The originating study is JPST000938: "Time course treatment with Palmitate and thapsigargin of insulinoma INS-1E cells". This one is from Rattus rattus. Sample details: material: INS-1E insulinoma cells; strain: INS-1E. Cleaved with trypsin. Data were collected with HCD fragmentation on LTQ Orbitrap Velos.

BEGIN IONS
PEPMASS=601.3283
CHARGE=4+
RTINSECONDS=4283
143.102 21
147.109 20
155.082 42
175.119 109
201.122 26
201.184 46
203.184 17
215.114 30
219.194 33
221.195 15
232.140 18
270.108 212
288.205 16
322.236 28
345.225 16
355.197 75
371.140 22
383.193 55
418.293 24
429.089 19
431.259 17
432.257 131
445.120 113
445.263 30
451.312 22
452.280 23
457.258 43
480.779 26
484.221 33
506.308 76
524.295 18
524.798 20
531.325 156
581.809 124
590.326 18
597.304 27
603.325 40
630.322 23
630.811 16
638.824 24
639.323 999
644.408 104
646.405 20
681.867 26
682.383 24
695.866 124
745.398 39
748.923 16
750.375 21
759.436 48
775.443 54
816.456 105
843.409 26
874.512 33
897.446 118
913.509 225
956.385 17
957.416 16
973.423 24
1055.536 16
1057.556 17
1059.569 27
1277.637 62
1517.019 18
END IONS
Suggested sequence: [+304.2054]-W[+31.9898]RPIASDDIVPGDIVSIGR, 85% / something else, 15%
Formula: C99[13C]7H172N29[15N]O33; Theoretical neutral mass: 2401.2908 Da; Precursor mass error: -2.8 ppm; Intensity explained: 70%; Bonds covered: 15 of 18; Observed mass: 2401.284 Da; Residues the ladder does not order: W1-I4
Fragment assignments:
- 175.119: y1 +R
- 232.140: y2 +G
- 345.225: y3 +I
- 432.257: y4 +S
- 531.325: y5 +V
- 644.408: y6 +I
- 759.436: y7 +D
- 816.456: y8 +G
- 913.509: y9 +P
- 457.258: y9^2
- 445.263: b4^2
- 480.779: b5^2 +A
- 524.295: b6^2 +S
- 581.809: b7^2 +D
- 1277.637: b8 +D
- 639.323: b8^2
- 695.866: b9^2 +I
- 745.398: b10^2 +V
- 215.114: y2-17
- 630.322: b8-18^2
- 630.811: b8-17^2
- 155.082: int PG
- 201.122: int SI
- 270.108: int PGD
- 383.193: int PGDI
- 524.798: b6^2 isotope